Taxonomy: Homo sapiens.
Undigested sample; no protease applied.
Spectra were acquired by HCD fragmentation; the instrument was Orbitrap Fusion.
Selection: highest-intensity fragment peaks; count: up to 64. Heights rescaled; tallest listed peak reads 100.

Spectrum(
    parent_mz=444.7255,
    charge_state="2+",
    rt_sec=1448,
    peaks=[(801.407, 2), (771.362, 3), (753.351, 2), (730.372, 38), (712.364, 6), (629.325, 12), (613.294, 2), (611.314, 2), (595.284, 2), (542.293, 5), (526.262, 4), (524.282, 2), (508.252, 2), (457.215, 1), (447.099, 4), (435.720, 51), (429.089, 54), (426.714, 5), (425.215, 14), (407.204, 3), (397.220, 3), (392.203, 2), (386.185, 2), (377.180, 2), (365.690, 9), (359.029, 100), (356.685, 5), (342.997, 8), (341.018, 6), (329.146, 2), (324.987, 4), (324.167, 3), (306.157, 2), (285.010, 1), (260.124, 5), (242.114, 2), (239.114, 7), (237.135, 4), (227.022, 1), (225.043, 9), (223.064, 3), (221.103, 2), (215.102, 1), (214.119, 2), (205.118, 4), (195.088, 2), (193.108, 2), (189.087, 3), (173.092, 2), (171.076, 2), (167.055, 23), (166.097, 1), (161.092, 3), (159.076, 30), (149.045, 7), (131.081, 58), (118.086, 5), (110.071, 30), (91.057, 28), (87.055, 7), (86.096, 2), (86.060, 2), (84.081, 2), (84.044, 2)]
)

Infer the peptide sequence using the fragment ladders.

For the precursor at m/z 444.7255 in charge state 2+, the neutral mass is 887.436 Da.

The y-ion series, read from the C-terminus, with a start of 19.018 (water plus a proton):
y1 118.086: +99.068 = V
y2 205.118: +87.032 = S
y ion 542.293: +337.175 = an unread stretch
y ion 629.325: +87.032 = S
y ion 730.372: +101.047 = T
y ion 801.407: +71.035 = A
Going from the last y ion to the whole peptide (MH+): 87.04 = S

Reading the b ions from the N-terminus, with a proton (1.007) as the start:
b2 159.076: +158.069 = a mass that would fit A + S, or G + T
b3 260.124: +101.048 = T
b ion 771.362: +511.238 = an unread stretch
Subtracting water and the last b ion from MH+: 99.07 = V

Together the steps give SATS[gap 337.175]SV, with each open stretch written as its mass.

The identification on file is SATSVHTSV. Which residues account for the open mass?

337.175: VHT, 337.175 by calculation
The peptide's calculated mass is 887.435 Da.

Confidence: 99%
Fragment annotation: 131.081 [a2] | 435.720 [parent-18^2] | 730.372 [y7] | 159.076 [b2] | 110.071 [imm(H)] | 425.215 [y4-18] | 629.325 [y6] | 365.690 [y7^2] | 239.114 [internal-HT] | 712.364 [y7-18] | 118.086 [y1] | 356.685 [y7-18^2] | 542.293 [y5] | 260.124 [b3] | 237.135 [internal-VH] | 205.118 [y2] | 189.087 [internal-TS] | 324.167 [internal-SVH] | 771.362 [b8] | 161.092 [internal-TS-28] | 221.103 [internal-HT-18] | 377.180 [b8-18^2] | 611.314 [y6-18] | 329.146 [b4-18] | 386.185 [b8^2] | 171.076 [internal-TS-18] | 306.157 [y6-18^2] | 392.203 [y8-18^2] | 173.092 [internal-AT] | 801.407 [y8] | 753.351 [b8-18] | 524.282 [y5-18] | 242.114 [b3-18]